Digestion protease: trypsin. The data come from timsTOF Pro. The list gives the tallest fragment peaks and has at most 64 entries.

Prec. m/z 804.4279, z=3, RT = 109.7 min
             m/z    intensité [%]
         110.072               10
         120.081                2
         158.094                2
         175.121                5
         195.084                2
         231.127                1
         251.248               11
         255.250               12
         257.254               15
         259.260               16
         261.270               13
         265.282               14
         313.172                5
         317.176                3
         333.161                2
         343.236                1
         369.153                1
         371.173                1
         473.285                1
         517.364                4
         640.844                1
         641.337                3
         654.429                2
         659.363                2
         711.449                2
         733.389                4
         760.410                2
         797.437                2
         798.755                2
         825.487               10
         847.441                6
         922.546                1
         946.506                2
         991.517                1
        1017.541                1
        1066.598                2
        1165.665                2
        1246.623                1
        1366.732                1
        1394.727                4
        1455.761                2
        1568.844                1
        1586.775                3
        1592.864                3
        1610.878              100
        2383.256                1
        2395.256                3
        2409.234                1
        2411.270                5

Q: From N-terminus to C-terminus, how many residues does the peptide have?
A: 21 residues in total.

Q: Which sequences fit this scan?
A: {"[+304.2071]-VIHGNPSGVDNAVSTWGGALR": "99%"}

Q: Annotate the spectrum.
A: 110.072 (Imm-H) | 158.094 (y1-NH3) | 175.121 (y1) | 473.285 (y5) | 517.364 (b2) | 640.844 (b10^2) | 654.429 (b3) | 659.363 (y6) | 711.449 (b4) | 733.389 (b12^2) | 760.410 (y7) | 798.755 (parent-NH3^3) | 825.487 (b5) | 847.441 (y8) | 922.546 (b6) | 946.506 (y9) | 1017.541 (y10) | 1066.598 (b8) | 1165.665 (b9) | 1246.623 (y12) | 1366.732 (a11) | 1394.727 (b11) | 1586.775 (y16) | 2411.270 (parent)

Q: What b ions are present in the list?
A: b2, b3, b4, b5, b6, b8, b9, b10, b11 and b12.

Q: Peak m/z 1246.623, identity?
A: Ion: y12. m/z: 1246.623. Corresponds to the last 12 residues (DNAVSTWGGALR), charge 1+.